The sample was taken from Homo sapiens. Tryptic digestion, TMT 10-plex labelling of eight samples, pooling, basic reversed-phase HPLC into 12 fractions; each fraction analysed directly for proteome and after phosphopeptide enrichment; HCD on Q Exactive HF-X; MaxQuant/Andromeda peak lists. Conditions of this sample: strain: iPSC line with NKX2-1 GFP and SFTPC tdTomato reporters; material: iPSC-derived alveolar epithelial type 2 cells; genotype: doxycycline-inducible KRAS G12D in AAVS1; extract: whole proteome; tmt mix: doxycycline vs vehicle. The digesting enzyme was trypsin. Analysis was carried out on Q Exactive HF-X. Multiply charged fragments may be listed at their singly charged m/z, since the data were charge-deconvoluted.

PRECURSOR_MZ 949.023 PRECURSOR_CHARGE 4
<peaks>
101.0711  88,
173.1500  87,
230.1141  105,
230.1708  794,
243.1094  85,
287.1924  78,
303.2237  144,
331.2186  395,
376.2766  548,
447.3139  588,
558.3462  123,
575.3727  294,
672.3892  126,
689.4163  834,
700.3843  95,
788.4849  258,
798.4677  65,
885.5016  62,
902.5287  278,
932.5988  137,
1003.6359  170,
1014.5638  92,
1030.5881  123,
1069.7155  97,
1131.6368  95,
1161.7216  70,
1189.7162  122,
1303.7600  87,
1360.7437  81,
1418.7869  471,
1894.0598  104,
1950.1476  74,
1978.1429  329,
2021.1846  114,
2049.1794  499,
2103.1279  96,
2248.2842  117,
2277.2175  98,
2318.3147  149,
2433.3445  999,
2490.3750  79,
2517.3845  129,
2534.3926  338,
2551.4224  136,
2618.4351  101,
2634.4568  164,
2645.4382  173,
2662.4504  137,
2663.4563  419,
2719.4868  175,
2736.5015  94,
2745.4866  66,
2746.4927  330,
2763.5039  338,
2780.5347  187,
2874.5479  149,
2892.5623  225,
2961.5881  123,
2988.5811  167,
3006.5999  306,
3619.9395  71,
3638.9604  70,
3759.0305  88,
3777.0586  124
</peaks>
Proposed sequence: (tmt)-TPFK(tmt)AWNDTTK(tmt)APTADTQTQNVNQAK(tmt)
Certainty: 99%
Mods: a TMT 6/10/11-plex tag on the N-terminus, a TMT 6/10/11-plex tag on K4, a TMT 6/10/11-plex tag on K11 and a TMT 6/10/11-plex tag on K26; Monoisotopic mass: 3792.0618 Da; Explained intensity: 80%; Bonds covered: 19 of 25; Source protein: Melanoma-associated antigen D1 (MAGED1, Q9Y5V3); Protein positions: 179-204; Species: Homo sapiens; Observed mass: 3792.063 Da; Order not fixed by the main ion series: P2-K4, T9-K11, P13-A15
Assignments:
* 2433.3445 = b16
* 689.4163 = y4
* 230.1708 = intact tag
* 447.3139 = y2
* 376.2766 = y1
* 2049.1794 = b12
* 1418.7869 = b8
* 2663.4563 = b18 isotope
* 331.2186 = b1
* 2534.3926 = b17
* 2763.5039 = b19
* 2746.4927 = b19-NH3
* 1978.1429 = b11
* 575.3727 = y3
* 902.5287 = y6
* 788.4849 = y5
* 2645.4382 = b18-NH3
* 1003.6359 = b5
* 2988.5811 = b21-NH3
* 2634.4568 = a18
* 2874.5479 = b20-NH3
* 2318.3147 = b15
* 303.2237 = a1
* 932.5988 = b4
* 2662.4504 = b18
* 2517.3845 = b17-NH3
* 672.3892 = y4-NH3
* 558.3462 = y3-NH3
* 1030.5881 = y7
* 1189.7162 = b6
* 2021.1846 = a12
* 230.1141 = TQ internal
* 1131.6368 = y8
* 101.0711 = imm(Q)
* 1303.7600 = b7
* 243.1094 = QN internal
* 1360.7437 = y10
* 1950.1476 = a11
* 1161.7216 = a6
* 2745.4866 = b19-H2O
* 885.5016 = y6-NH3